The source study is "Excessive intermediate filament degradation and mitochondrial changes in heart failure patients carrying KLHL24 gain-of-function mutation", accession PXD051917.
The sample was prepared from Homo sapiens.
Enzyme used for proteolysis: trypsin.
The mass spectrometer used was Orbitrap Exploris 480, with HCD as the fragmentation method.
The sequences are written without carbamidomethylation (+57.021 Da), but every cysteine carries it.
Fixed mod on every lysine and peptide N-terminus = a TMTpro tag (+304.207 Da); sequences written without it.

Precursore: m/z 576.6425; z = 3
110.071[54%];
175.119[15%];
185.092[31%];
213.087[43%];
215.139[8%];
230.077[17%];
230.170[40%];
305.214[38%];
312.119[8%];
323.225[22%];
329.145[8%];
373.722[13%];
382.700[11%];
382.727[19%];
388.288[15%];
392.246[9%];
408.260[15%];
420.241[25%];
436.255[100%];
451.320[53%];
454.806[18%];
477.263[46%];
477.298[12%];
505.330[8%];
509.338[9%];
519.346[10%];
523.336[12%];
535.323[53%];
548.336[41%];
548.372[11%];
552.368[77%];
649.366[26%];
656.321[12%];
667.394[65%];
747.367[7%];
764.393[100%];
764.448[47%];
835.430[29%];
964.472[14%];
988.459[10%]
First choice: MVNDAEPDTK
Assignment confidence: confident
Close rivals: none in contention
Modified residues: only the fixed ones
Calculated mass: 1726.9057 Da
Share of listed intensity explained: 66%
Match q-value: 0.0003
Source protein: ATP-dependent RNA helicase DDX18 (DDX18, Q9NVP1)
Taxon: Homo sapiens
Observed mass: 1726.906 Da
Stretches of unproven order: none
What each peak is: {"185.092": "PD-28 internal", "213.087": "PD internal", "230.077": "ND internal", "305.214": "intact tag", "329.145": "VND internal", "373.722": "y4-18^2", "382.727": "y4^2", "408.260": "a1", "436.255": "b1", "451.320": "y1", "535.323": "b2", "552.368": "y2", "649.366": "b3", "667.394": "y3", "747.367": "b4-17", "764.393": "b4", "764.448": "y4", "835.430": "b5", "964.472": "b6"}